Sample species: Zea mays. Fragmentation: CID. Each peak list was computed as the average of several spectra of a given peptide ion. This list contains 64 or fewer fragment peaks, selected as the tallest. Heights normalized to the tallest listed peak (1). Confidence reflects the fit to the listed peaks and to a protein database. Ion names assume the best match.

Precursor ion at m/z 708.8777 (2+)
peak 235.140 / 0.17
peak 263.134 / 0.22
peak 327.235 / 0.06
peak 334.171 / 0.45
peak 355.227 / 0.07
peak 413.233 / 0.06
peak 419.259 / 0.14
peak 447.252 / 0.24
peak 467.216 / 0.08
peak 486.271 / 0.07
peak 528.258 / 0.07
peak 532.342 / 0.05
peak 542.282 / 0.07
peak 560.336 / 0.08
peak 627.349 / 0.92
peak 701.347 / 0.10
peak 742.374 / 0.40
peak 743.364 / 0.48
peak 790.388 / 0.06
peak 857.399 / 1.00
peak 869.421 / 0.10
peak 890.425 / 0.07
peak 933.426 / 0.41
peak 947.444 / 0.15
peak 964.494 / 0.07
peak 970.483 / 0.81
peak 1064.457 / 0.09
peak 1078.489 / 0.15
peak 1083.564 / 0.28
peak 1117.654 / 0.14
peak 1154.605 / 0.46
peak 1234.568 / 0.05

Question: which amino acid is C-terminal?
R (arginine).

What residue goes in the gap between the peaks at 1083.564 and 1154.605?
Spacing 71.041 -> alanine (A), residue mass 71.037.

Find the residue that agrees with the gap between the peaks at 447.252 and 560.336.
The observed gap, 113.084, agrees with the residue mass of leucine or isoleucine (L/I), 113.084.

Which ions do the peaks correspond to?
235.140 (a2); 263.134 (b2); 334.171 (b3); 413.233 (int. ALLD); 419.259 (a4); 447.252 (b4); 532.342 (a5); 542.282 (y10++); 560.336 (b5); 627.349 (y6); 742.374 (y7); 790.388 (b7); 857.399 (y8); 869.421 (b8-H2O); 970.483 (y9); 1083.564 (y10); 1154.605 (y11)

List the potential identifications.
YVALLDDPNVAAR
Est. probability: 99%
Alternative assignments: none in contention

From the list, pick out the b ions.
b2, b3, b4, b5 and b7.

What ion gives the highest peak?
mz=857.399; ion=y8; description=the last 8 residues (DDPNVAAR), charge 1+

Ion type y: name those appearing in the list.
y6, y7, y8, y9, y10 and y11.

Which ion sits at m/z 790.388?
The signal at m/z 790.388 corresponds to b7, namely the first 7 residues (YVALLDD), charge 1+.